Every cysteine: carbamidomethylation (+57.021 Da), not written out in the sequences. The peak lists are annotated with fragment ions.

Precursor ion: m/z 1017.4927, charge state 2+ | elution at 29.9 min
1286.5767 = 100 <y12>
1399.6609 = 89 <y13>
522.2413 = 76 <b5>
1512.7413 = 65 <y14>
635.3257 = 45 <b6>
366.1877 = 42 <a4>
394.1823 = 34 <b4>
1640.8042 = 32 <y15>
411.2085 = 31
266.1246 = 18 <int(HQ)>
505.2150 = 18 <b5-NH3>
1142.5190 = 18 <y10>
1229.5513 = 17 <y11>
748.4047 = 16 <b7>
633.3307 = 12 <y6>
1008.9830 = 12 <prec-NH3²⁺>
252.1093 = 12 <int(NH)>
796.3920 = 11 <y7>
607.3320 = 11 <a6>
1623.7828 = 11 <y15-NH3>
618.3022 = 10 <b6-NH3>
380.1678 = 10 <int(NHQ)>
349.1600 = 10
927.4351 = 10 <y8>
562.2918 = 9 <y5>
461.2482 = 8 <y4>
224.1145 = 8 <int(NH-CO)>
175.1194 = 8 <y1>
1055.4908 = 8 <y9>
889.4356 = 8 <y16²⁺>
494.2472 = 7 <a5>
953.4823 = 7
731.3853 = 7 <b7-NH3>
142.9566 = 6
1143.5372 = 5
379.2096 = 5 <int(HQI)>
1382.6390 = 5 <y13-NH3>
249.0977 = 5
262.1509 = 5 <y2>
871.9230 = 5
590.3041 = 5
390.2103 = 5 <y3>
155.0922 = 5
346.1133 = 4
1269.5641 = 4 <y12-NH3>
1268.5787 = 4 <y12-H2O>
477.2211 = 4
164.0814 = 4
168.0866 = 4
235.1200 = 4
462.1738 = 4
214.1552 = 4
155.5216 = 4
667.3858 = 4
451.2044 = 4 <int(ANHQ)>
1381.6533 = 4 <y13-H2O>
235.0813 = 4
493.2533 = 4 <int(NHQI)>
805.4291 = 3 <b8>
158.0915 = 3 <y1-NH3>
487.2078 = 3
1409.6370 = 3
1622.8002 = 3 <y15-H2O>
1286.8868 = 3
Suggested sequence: AANHQIIGSSQMYATAQSR (99%)
Modifications: none
Theoretical neutral mass: 2032.9749 Da
Protein: UPF0339 protein YegP (yegP, Q8X7I0)
Position in protein: 72-90
Residues the ladder does not order: A1-N3

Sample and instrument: The sample under study is from Escherichia coli. Digested with trypsin. Instrument and fragmentation method: Q Exactive, HCD.